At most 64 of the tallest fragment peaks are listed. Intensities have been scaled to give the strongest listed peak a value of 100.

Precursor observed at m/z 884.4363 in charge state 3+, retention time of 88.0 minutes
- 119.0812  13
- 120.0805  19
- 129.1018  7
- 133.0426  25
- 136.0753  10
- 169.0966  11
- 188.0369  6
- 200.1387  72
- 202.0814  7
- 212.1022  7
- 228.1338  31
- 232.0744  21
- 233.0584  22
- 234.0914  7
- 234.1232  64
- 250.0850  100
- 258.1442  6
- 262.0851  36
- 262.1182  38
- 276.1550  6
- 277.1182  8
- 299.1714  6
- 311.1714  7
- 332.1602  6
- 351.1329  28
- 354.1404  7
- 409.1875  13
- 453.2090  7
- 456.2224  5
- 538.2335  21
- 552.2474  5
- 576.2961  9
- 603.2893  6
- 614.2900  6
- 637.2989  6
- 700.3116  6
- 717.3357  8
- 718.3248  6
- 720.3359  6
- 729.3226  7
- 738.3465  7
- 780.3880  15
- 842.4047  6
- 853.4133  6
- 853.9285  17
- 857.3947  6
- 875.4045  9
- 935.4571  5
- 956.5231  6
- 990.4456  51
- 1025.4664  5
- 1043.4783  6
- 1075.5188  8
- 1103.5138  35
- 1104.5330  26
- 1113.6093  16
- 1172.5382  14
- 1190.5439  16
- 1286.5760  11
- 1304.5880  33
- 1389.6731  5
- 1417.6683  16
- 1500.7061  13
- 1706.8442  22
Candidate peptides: {"[Carbamidomethyl]-GLAGSGNPAYPGGPFFNPLGFGKDEK": "outside chance, 35%", "something else": "favoured, 65%"}
Marked peaks: imm F at 120.0805, y1-H2O at 129.1018, imm Y at 136.0753, a2 at 200.1387, internal GSG at 202.0814, internal PGG at 212.1022, b2 at 228.1338, y2-H2O at 258.1442, internal GFG at 262.1182, y2 at 276.1550, b3 at 299.1714, internal PAY at 332.1602, internal FFN at 409.1875, internal PGGPF at 456.2224, y5 at 576.2961, internal PFFNP at 603.2893, b7 at 614.2900, y7 at 780.3880, y16++ at 853.9285, y17++ at 935.4571, b11-NH3 at 1025.4664, y16 at 1706.8442

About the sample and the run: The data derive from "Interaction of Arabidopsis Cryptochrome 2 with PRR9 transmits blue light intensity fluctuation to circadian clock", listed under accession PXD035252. Sample origin: Arabidopsis thaliana. The study asks how blue light intensity reaches the Arabidopsis circadian clock, showing that CRY2 binds the clock protein PRR9 and limits its phosphorylation. Immunoprecipitation-mass spectrometry of PRR9-GFP from blue-light-exposed transgenic seedlings, in biological replicates, was used to map in vivo PRR9 phosphorylation sites. Recorded for this sample: genotype: PRR9:PRR9-GFP transgenic; material: seedlings; treatment: blue light 40 µmol m-2 s-1; time: 5 h blue light from ZT0 (ZT5); medium: MS medium with 3% sucrose; extract: GFP-Trap immunoprecipitation of PRR9-GFP, on-bead trypsin digest. Proteolysis: trypsin. Note that the data were acquired on Orbitrap Fusion Lumos with HCD fragmentation.